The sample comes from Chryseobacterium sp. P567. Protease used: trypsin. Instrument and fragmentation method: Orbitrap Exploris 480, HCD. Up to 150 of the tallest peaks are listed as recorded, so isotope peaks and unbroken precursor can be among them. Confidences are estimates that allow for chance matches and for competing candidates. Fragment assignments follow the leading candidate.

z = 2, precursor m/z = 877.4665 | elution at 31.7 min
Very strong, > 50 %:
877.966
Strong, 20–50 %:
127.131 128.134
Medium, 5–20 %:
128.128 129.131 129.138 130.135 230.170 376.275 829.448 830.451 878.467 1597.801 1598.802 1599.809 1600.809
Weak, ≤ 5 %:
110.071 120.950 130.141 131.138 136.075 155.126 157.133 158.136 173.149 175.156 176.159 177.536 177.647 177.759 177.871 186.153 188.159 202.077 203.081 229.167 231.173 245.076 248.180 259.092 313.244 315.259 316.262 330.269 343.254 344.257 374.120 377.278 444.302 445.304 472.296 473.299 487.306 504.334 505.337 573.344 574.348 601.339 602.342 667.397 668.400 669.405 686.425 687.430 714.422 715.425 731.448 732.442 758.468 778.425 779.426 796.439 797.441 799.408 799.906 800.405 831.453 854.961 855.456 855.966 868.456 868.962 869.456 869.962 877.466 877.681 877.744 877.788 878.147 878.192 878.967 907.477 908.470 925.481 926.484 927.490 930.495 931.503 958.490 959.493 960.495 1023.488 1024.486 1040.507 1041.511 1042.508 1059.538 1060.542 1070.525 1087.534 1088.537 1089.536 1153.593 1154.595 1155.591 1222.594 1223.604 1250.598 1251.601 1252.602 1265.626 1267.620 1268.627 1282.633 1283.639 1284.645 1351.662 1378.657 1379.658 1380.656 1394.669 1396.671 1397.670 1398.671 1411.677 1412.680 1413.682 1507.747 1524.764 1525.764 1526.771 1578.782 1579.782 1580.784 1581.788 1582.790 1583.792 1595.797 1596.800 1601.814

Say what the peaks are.
376.275 y1 +K(tmt); 504.334 y2 +Q; 667.397 y3 +Y; 796.439 y4 +E; 925.481 y5 +E; 1040.507 y6 +D; 1153.593 y7 +L; 1282.633 y8 +E; 1411.677 y9 +E; 343.254 b1 +(tmt)-L; 472.296 b2 +E; 601.339 b3 +E; 714.422 b4 +L; 829.448 b5 +D; 958.490 b6 +E; 1087.534 b7 +E; 1250.598 b8 +Y; 1378.657 b9 +Q; 487.306 y2-17; 778.425 y4-18; 907.477 y5-18; 1023.488 y6-17; 315.259 a1; 444.302 a2; 573.344 a3; 686.425 a4; 930.495 a6; 1059.538 a7; 868.456 precursor-18^2; 877.466 precursor^2; 245.076 internal DE; 259.092 internal EE; 374.120 internal DEE; 136.075 immonium Y; 230.170 intact tag; 127.131 reporter ion; 128.128 reporter ion; 128.134 reporter ion; 129.131 reporter ion; 129.138 reporter ion; 130.135 reporter ion; 130.141 reporter ion; 131.138 reporter ion; 231.173 intact tag+i; 316.262 a1+i; 344.257 b1+i; 377.278 y1+i; 445.304 a2+i; 473.299 b2+i; 505.337 y2+i; 574.348 a3+i; 602.342 b3+i; 668.400 y3+i; 669.405 y3+2i; 687.430 a4+i; 715.425 b4+i; 797.441 y4+i; 830.451 b5+i; 831.453 b5+2i; 926.484 y5+i; 927.490 y5+2i; 931.503 a6+i; 959.493 b6+i; 960.495 b6+2i; 1024.486 y6-17+i; 1088.537 b7+i; 1089.536 b7+2i

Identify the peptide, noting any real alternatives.
- (tmt)-LEELDEEYQK(tmt) (prob. 99%)

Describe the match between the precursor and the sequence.
Calculated m/z: 877.4666; error: -0.2 ppm.